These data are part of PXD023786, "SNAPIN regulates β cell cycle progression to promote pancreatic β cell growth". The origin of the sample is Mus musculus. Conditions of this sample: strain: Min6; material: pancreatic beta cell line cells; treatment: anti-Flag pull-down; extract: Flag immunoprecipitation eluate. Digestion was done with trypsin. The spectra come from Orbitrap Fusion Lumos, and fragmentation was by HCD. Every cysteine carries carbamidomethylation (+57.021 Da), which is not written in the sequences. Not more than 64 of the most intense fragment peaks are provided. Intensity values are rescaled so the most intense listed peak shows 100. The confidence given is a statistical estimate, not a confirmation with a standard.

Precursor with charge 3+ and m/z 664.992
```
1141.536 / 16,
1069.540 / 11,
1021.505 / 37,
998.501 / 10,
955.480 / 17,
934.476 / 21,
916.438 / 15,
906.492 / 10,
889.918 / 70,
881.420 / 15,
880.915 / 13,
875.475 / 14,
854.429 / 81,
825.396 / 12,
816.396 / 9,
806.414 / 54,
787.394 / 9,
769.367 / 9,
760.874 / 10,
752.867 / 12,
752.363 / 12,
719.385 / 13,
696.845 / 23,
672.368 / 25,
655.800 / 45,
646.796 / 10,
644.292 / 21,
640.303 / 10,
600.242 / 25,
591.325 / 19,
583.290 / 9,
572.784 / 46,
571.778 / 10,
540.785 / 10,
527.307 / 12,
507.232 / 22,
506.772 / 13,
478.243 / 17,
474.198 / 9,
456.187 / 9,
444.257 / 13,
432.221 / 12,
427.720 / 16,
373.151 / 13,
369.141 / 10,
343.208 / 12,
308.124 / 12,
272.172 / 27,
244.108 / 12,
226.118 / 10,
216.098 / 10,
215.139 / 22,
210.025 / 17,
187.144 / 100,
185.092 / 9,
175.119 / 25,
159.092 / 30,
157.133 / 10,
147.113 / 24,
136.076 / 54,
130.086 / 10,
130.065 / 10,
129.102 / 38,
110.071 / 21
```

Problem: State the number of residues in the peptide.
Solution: The peptide is 16 residues long.

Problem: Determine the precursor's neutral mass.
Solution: Using (m/z − 1.00728) × 3, the mass is 1991.954 Da.

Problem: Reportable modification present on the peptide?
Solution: No modification to report.

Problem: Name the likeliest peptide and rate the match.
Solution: {"TIEEQLDEEHLESHRK": 0.99}

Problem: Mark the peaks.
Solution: 147.113 = y1 | 527.307 = y4 | 906.492 = y7 | 640.303 = y10^2 | 696.845 = y11^2 | 760.874 = y12^2 | 825.396 = y13^2 | 889.918 = y14^2 | 215.139 = b2 | 129.102 = y1-18 | 130.086 = y1-17 | 752.363 = y12-17^2 | 816.396 = y13-18^2 | 880.915 = y14-18^2 | 187.144 = a2 | 110.071 = imm(H) | 752.867 = y12-17^2+i | 881.420 = y14-18^2+i
Another precursor seems to contribute: WGETPLHTACR (2+, m/z 664.31): 175.119 = y1 | 244.108 = b2 | 373.151 = b3 | 474.198 = b4 | 507.232 = y4 | 644.292 = y5 | 854.429 = y7 | 955.480 = y8 | 1141.536 = y10